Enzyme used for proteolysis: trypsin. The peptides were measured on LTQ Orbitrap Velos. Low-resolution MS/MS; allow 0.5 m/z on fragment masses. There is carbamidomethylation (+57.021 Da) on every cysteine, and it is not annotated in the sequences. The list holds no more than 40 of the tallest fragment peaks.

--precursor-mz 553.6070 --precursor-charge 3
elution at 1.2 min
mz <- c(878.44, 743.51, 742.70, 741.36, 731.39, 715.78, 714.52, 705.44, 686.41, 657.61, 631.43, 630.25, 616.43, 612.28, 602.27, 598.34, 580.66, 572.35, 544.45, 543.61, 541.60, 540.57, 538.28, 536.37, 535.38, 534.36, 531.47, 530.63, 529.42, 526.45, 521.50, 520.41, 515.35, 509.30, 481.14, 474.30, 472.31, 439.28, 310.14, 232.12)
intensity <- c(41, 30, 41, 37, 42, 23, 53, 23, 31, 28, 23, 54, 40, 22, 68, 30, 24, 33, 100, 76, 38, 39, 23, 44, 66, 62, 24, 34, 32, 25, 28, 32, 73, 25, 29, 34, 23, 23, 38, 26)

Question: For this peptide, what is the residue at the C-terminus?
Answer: It is arginine (R).

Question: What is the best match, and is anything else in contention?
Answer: EVAQAMGQLEQELGR, 99%

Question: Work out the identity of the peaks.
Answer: 232.12 is y2, 474.30 is y4, 481.14 is b5-H2O, 515.35 is y9(2+), 520.41 is b10-H2O(2+), 529.42 is b10(2+), 580.66 is y10(2+), 602.27 is y5, 612.28 is b6-H2O, 616.43 is y11(2+), 630.25 is b6, 631.43 is b6 M+1, 657.61 is b12(2+), 705.44 is b13-H2O(2+), 714.52 is b13(2+), 715.78 is y13(2+), 731.39 is y6, 742.70 is b14(2+)

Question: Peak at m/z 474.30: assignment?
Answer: For m/z 474.30, the assignment is y4: the last 4 residues (ELGR), charge 1+.